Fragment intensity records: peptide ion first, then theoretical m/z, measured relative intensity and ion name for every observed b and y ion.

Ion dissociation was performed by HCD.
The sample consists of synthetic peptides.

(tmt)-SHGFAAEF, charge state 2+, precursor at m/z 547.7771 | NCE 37
166.09 ... 20% (y1)
295.13 ... 1% (y2)
317.20 ... 7% (b1)
329.68 ... 95% (b4^2)
365.20 ... 100% (b5^2)
400.72 ... 12% (b6^2)
454.26 ... 15% (b2)
465.24 ... 2% (b7^2)
511.28 ... 67% (b3)
658.35 ... 43% (b4)
729.39 ... 40% (b5)
800.43 ... 19% (b6)
929.47 ... 5% (b7)

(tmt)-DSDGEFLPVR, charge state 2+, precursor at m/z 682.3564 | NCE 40
175.12 ... 100% (y1)
274.19 ... 2% (y2)
345.20 ... 40% (b1)
371.24 ... 32% (y3)
432.23 ... 10% (b2)
484.32 ... 8% (y4)
547.26 ... 66% (b3)
604.28 ... 13% (b4)
631.39 ... 24% (y5)
733.32 ... 62% (b5)
760.44 ... 2% (y6)
817.46 ... 65% (y7)
880.39 ... 45% (b6)
932.48 ... 5% (y8)
993.47 ... 18% (b7)
1019.52 ... 20% (y9)
1090.53 ... 2% (b8)

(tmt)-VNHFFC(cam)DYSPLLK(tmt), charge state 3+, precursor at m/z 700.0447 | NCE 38
290.67 ... 78% (b3^2)
329.24 ... 11% (b1)
350.25 ... 18% (y4^2)
364.21 ... 77% (b4^2)
376.28 ... 86% (y1)
393.77 ... 2% (y5^2)
437.74 ... 36% (b5^2)
443.28 ... 40% (b2)
489.36 ... 90% (y2)
517.76 ... 14% (b6^2)
575.27 ... 100% (b7^2)
580.34 ... 92% (b3)
602.44 ... 30% (y3)
656.80 ... 4% (b8^2)
699.50 ... 86% (y4)
700.32 ... 2% (b9^2)
727.41 ... 26% (b4)
748.85 ... 1% (b10^2)
786.53 ... 22% (y5)
874.48 ... 10% (b5)
949.59 ... 6% (y6)
1034.51 ... 1% (b6)
1064.62 ... 3% (y7)
1149.53 ... 7% (b7)
1224.65 ... 2% (y8)
1312.60 ... 1% (b8)

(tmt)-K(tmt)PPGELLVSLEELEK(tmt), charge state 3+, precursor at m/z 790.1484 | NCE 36
294.22 ... 3% (b1^2)
376.28 ... 36% (y1)
484.30 ... 40% (b5^2)
505.32 ... 25% (y2)
540.84 ... 51% (b6^2)
587.43 ... 30% (b1)
597.39 ... 100% (b7^2)
618.40 ... 21% (y3)
646.92 ... 38% (b8^2)
690.44 ... 29% (b9^2)
747.45 ... 24% (y4)
811.50 ... 5% (b11^2)
876.02 ... 6% (b12^2)
876.49 ... 36% (y5)
891.51 ... 11% (y14^2)
989.57 ... 10% (y6)
1076.60 ... 35% (y7)
1080.68 ... 5% (b6)
1175.67 ... 13% (y8)
1193.77 ... 5% (b7)

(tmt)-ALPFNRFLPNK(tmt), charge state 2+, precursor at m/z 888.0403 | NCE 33
301.21 ... 60% (b1)
376.28 ... 40% (y1)
414.29 ... 100% (b2)
587.37 ... 80% (y3)
681.40 ... 20% (y9^2)
1188.71 ... 40% (b8)
1361.79 ... 60% (y9)

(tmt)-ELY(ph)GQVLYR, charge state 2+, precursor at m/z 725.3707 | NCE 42
175.12 ... 100% (y1)
338.18 ... 28% (y2)
359.21 ... 63% (b1)
451.27 ... 21% (y3)
472.30 ... 47% (b2)
550.33 ... 6% (y4)
715.33 ... 24% (b3)
735.41 ... 13% (y6)
772.35 ... 19% (b4)
900.41 ... 48% (b5)
978.44 ... 7% (y7)
999.47 ... 10% (b6)
1091.53 ... 8% (y8)

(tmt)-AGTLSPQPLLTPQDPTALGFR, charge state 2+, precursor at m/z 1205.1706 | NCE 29
175.12 ... 4% (y1)
358.23 ... 3% (b2)
379.21 ... 4% (y3)
459.28 ... 10% (b3)
492.29 ... 2% (y4)
563.33 ... 1% (y5)
572.36 ... 18% (b4)
659.39 ... 40% (b5)
761.43 ... 100% (y7)
763.42 ... 2% (y14^2)
875.98 ... 1% (y16^2)
876.46 ... 3% (y8)
884.50 ... 24% (b7)
1094.64 ... 9% (b9)
1101.57 ... 24% (y10)
1202.62 ... 11% (y11)
1207.72 ... 13% (b10)
1308.77 ... 18% (b11)
1315.70 ... 5% (y12)
1428.78 ... 1% (y13)
1525.84 ... 17% (y14)
1533.88 ... 1% (b13)
1648.91 ... 26% (b14)
1653.90 ... 1% (y15)
1750.95 ... 22% (y16)
1837.98 ... 8% (y17)
1951.06 ... 2% (y18)

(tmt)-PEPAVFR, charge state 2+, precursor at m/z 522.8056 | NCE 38
175.12 ... 90% (y1)
322.19 ... 9% (y2)
327.22 ... 1% (b1)
421.26 ... 4% (y3)
456.27 ... 68% (b2)
492.29 ... 2% (y4)
553.32 ... 4% (b3)
589.35 ... 100% (y5)
624.36 ... 77% (b4)
718.39 ... 7% (y6)
723.42 ... 67% (b5)
870.49 ... 25% (b6)

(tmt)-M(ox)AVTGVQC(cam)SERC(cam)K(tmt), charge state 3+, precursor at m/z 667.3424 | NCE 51
346.71 ... 18% (y3^2)
376.28 ... 100% (y1)
377.21 ... 28% (b1)
411.23 ... 10% (y4^2)
448.24 ... 30% (b2)
454.74 ... 6% (y5^2)
536.31 ... 97% (y2)
547.31 ... 8% (b3)
598.79 ... 7% (y7^2)
648.32 ... 10% (y8^2)
676.83 ... 32% (y9^2)
692.41 ... 19% (y3)
705.38 ... 20% (b5)
727.36 ... 9% (y10^2)
804.45 ... 22% (b6)
812.41 ... 9% (y12^2)
821.45 ... 9% (y4)
908.48 ... 18% (y5)
1068.51 ... 18% (y6)
1196.57 ... 27% (y7)
1352.66 ... 16% (y9)
1453.71 ... 15% (y10)
1624.74 ... 11% (b12)

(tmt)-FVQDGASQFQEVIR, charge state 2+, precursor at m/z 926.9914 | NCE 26
175.12 ... 23% (y1)
288.20 ... 4% (y2)
377.24 ... 36% (b1)
387.27 ... 12% (y3)
476.31 ... 29% (b2)
516.31 ... 3% (y4)
604.37 ... 17% (b3)
644.37 ... 4% (y5)
719.39 ... 100% (b4)
791.44 ... 6% (y6)
847.45 ... 14% (b6)
919.50 ... 9% (y7)
934.48 ... 7% (b7)
1006.53 ... 9% (y8)
1062.54 ... 12% (b8)
1077.57 ... 3% (y9)
1134.59 ... 88% (y10)
1209.61 ... 7% (b9)
1249.62 ... 17% (y11)
1377.68 ... 24% (y12)
1466.71 ... 10% (b11)
1476.74 ... 20% (y13)
1565.78 ... 6% (b12)
1678.86 ... 9% (b13)

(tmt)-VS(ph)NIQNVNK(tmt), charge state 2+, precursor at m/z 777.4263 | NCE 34
329.24 ... 100% (b1)
376.28 ... 79% (y1)
490.32 ... 88% (y2)
496.24 ... 13% (b2)
589.39 ... 37% (y3)
610.28 ... 6% (b3)
703.43 ... 59% (y4)
723.36 ... 17% (b4)
831.49 ... 52% (y5)
851.42 ... 8% (b5)
944.57 ... 19% (y6)
965.47 ... 6% (b6)
1058.62 ... 26% (y7)
1178.58 ... 3% (b8)
1225.61 ... 4% (y8)